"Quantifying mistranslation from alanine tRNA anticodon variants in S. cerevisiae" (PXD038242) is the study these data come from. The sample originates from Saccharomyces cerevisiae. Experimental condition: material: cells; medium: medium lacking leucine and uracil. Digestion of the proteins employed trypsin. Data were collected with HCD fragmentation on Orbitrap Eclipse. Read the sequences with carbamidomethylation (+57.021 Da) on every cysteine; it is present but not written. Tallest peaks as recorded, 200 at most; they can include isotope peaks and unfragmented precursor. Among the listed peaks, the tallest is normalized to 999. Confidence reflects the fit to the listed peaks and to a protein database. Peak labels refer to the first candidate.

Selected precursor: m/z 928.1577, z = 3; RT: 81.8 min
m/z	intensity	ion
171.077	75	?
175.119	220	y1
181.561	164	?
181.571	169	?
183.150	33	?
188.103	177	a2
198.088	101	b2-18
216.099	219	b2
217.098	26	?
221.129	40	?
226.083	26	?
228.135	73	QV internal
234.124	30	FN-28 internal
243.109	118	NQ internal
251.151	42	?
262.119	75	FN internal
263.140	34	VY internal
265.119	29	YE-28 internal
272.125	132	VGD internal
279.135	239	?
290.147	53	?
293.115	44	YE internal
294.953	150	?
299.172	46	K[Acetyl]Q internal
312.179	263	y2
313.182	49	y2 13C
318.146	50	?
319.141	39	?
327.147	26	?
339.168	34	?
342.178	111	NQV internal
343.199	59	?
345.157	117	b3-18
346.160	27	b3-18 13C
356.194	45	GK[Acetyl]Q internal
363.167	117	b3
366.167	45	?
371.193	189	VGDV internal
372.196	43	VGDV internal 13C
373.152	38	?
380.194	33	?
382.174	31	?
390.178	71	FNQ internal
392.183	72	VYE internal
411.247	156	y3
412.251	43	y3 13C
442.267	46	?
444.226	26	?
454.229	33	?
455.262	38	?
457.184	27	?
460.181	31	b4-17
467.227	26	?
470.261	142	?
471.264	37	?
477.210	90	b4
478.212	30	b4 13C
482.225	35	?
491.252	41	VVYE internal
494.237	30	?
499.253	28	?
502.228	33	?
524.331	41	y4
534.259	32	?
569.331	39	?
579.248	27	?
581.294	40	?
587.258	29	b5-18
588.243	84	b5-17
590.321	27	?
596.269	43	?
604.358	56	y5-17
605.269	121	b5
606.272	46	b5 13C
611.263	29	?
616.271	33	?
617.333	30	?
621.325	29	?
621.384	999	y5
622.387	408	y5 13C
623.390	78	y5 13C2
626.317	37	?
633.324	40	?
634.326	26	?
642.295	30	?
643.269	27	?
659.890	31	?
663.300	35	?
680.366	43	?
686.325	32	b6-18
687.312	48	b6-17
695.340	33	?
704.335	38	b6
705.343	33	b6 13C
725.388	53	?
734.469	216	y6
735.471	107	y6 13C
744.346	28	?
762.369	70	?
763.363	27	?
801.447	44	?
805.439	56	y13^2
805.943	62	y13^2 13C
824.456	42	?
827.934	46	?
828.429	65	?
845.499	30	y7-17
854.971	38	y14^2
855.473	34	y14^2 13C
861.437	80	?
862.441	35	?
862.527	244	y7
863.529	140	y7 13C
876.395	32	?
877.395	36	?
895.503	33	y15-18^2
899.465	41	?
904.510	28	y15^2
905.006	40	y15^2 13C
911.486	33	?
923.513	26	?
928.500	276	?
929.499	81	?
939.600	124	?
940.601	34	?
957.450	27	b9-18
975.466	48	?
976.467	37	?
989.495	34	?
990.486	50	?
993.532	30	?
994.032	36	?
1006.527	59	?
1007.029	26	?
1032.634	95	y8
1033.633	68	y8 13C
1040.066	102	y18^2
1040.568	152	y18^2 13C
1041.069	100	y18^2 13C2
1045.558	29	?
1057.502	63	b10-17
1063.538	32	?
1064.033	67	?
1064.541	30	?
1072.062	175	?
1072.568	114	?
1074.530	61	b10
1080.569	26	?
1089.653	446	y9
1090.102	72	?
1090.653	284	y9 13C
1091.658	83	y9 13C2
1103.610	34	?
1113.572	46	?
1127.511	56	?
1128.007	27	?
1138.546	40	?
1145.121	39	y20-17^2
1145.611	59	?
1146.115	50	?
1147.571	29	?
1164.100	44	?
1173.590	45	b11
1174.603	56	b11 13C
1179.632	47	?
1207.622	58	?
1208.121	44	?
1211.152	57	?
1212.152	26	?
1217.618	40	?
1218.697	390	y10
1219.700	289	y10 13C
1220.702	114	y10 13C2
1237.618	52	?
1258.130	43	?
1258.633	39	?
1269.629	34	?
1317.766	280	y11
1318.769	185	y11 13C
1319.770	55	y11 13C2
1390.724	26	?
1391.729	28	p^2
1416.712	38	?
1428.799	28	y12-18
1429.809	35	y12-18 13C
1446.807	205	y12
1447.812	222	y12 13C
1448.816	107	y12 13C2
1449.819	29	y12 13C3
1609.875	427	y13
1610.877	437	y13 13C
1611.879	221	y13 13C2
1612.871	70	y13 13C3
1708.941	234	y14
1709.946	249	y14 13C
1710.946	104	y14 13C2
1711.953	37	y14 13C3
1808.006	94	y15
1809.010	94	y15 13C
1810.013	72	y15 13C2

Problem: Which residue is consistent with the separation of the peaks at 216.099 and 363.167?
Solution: Gap: 147.068 | Match: phenylalanine (F) | Residue mass: 147.068

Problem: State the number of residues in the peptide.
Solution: Number of residues: 24.

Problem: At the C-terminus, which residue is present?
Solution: Arginine, symbol R.

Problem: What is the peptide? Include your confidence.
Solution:
1) NTFNQVGDVVVYEVEGK[Acetyl]QIPIVHR, probability 99%

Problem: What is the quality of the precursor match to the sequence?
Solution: m/z (calc) = 928.1556; error = +2.3 ppm.

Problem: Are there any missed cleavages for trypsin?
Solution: No missed cleavages.

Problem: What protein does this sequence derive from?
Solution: Signal peptidase complex catalytic subunit SEC11 (SEC11, P15367), residues 61 to 84.

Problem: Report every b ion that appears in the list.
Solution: b2, b3, b4, b5, b6, b10 and b11.